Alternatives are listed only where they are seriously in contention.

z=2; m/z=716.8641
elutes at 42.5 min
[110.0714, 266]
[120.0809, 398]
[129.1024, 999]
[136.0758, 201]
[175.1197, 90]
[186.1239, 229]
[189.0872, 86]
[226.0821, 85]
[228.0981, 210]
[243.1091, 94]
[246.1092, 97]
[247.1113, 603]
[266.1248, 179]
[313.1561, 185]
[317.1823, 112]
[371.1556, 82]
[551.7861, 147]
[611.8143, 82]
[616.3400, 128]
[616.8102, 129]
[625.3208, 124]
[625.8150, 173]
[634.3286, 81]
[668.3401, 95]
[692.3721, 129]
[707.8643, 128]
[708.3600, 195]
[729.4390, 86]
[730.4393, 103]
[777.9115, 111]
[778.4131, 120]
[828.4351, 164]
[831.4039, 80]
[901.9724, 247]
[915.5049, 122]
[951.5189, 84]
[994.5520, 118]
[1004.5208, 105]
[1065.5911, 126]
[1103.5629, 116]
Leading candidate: QNSVKQYSGKFF
Confidence in the match: 0.90
Elemental formula: C66H97N17O19 | Mass error: -0.7 ppm | Cleavages seen: 4 of 11 | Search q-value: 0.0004 | Order not fixed by the main ion series: Q1-N2, S3-V4, K5-K10
Fragment matches:
- y2, 313.1561
- y8, 1004.5208
- b2, 243.1091
- b11^2+, 634.3286
- b2-17, 226.0821
- b6-17, 668.3401
- b7-17, 831.4039
- b10-17, 1103.5629
- b10-18^2+, 551.7861
- b11-18^2+, 625.3208
- b11-17^2+, 625.8150
- p-18^2+, 707.8643
- p-17^2+, 708.3600
- F immonium, 120.0809
- Y immonium, 136.0758

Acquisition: Species in the dataset: Escherichia coli and Homo sapiens. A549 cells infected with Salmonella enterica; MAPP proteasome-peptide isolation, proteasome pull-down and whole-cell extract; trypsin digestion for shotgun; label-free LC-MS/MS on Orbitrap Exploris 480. Experimental condition: strain: A549; material: cells. No protease digestion was performed before the peptides were measured. For these measurements the instrument was Orbitrap Exploris 480 and fragmentation was done by HCD.